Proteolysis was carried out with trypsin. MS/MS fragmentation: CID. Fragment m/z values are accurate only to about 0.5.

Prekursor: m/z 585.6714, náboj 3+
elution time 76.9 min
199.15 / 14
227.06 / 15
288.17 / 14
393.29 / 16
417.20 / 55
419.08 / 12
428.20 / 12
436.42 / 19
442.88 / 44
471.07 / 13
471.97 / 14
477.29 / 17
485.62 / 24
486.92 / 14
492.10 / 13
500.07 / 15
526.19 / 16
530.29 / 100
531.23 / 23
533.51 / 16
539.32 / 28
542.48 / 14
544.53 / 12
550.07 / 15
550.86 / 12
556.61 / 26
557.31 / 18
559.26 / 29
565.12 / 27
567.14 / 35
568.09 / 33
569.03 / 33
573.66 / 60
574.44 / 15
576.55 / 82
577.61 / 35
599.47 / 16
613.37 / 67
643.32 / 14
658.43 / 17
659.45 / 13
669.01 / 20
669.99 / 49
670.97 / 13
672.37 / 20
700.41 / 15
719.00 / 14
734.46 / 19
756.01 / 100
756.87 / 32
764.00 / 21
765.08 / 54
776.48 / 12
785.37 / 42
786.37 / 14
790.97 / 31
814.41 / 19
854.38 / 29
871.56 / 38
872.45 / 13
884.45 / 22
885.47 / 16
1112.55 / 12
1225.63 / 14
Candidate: LISDATALVGNGLIELR
Conf.: 99%
PTMs: none; Molecular formula: C77H135N21O25; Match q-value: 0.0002; Residues whose order the peaks leave open: S3-A7
What each peak is:
199.15 / 14 "a2"
227.06 / 15 "b2"
288.17 / 14 "y2"
393.29 / 16 "b8^2+"
417.20 / 55 "y3"
419.08 / 12 "none"
428.20 / 12 "none"
436.42 / 19 "y8^2+"
442.88 / 44 "b9^2+"
471.07 / 13 "none"
471.97 / 14 "none"
477.29 / 17 "none"
485.62 / 24 "y9^2+"
486.92 / 14 "none"
492.10 / 13 "none"
500.07 / 15 "none"
526.19 / 16 "none"
530.29 / 100 "y4"
531.23 / 23 "y4 isotope"
533.51 / 16 "none"
539.32 / 28 "none"
542.48 / 14 "y10^2+"
544.53 / 12 "none"
550.07 / 15 "none"
550.86 / 12 "none"
556.61 / 26 "none"
557.31 / 18 "none"
559.26 / 29 "none"
565.12 / 27 "none"
567.14 / 35 "none"
568.09 / 33 "none"
569.03 / 33 "none"
573.66 / 60 "none"
574.44 / 15 "none"
576.55 / 82 "none"
577.61 / 35 "none"
599.47 / 16 "none"
613.37 / 67 "b13^2+"
643.32 / 14 "y5"
658.43 / 17 "none"
659.45 / 13 "none"
669.01 / 20 "none"
669.99 / 49 "b14^2+"
670.97 / 13 "none"
672.37 / 20 "b7"
700.41 / 15 "y6"
719.00 / 14 "none"
734.46 / 19 "b15^2+"
756.01 / 100 "none"
756.87 / 32 "none"
764.00 / 21 "none"
765.08 / 54 "y15^2+"
776.48 / 12 "none"
785.37 / 42 "b8"
786.37 / 14 "b8 isotope"
790.97 / 31 "b16^2+"
814.41 / 19 "y7"
854.38 / 29 "none"
871.56 / 38 "y8"
872.45 / 13 "y8 isotope"
884.45 / 22 "b9"
885.47 / 16 "none"
1112.55 / 12 "b12"
1225.63 / 14 "b13"